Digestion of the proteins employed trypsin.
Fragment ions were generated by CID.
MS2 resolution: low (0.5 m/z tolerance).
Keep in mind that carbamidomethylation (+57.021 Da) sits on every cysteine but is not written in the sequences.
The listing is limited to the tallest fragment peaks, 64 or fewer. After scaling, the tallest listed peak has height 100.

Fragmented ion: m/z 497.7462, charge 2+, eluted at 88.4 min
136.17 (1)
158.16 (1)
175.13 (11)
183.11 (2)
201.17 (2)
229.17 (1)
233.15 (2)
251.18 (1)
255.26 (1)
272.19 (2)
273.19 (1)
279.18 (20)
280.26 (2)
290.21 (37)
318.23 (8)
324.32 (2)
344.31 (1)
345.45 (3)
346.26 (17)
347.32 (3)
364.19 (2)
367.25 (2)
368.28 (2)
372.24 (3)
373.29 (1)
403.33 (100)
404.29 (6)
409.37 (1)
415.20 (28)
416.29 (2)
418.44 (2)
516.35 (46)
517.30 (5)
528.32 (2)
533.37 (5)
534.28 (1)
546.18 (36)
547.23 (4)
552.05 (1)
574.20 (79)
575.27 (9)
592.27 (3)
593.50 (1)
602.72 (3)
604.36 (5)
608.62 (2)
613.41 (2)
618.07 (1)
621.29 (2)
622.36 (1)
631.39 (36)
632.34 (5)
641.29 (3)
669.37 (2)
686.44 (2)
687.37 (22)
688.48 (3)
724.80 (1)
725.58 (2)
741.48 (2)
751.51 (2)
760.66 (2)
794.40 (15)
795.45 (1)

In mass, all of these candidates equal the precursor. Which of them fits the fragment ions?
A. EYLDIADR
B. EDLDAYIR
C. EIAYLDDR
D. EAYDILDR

(D)

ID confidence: 99%
Peaks accounted for:
  175.13 y1
  290.21 y2
  346.26 b3-H2O
  403.33 y3
  404.29 y3 isotope
  516.35 y4
  517.30 y4 isotope
  574.20 b5-H2O
  575.27 b5-H2O isotope
  592.27 b5
  613.41 y5-H2O
  631.39 y5
  632.34 y5 isotope
  687.37 b6-H2O
  688.48 b6-H2O isotope
  794.40 y6
  795.45 y6 isotope